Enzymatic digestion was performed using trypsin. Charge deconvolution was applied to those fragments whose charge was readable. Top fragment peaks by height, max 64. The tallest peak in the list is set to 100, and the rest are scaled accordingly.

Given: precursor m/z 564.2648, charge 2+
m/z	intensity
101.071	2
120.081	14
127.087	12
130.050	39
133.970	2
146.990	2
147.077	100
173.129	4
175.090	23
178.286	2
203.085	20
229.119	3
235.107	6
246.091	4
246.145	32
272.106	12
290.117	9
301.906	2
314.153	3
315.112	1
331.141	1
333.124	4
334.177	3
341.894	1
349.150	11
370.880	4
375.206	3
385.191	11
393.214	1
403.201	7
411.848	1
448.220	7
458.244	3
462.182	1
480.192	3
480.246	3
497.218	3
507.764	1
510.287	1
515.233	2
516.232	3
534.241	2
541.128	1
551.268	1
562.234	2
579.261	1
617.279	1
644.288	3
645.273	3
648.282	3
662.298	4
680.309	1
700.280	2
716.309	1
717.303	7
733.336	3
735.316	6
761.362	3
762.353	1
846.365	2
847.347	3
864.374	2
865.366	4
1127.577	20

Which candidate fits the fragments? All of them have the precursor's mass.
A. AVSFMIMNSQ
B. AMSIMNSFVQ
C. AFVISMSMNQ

It's B: AMSIMNSFVQ.

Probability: 99%
Annotation: 147.08 -> y1; 130.05 -> y1-NH3; 246.15 -> y2; 175.09 -> a2; 203.09 -> b2; 120.08 -> immonium F; 272.11 -> b3-H2O; 385.19 -> b4-H2O; 349.15 -> internal NSF; 290.12 -> b3; 717.30 -> b7-H2O; 448.22 -> internal NSFV; 403.20 -> b4; 735.32 -> b7; 235.11 -> internal SF; 865.37 -> b8-NH3; 333.12 -> internal MNS; 246.09 -> internal MN; 229.12 -> y2-NH3; 375.21 -> y3-H2O; 516.23 -> b5-H2O; 334.18 -> internal SFV; 480.19 -> internal MNSF; 648.28 -> b6; 480.25 -> y4; 534.24 -> b5; 864.37 -> b8-H2O; 101.07 -> immonium Q; 315.11 -> internal MNS-H2O; 331.14 -> internal NSF-H2O; 393.21 -> y3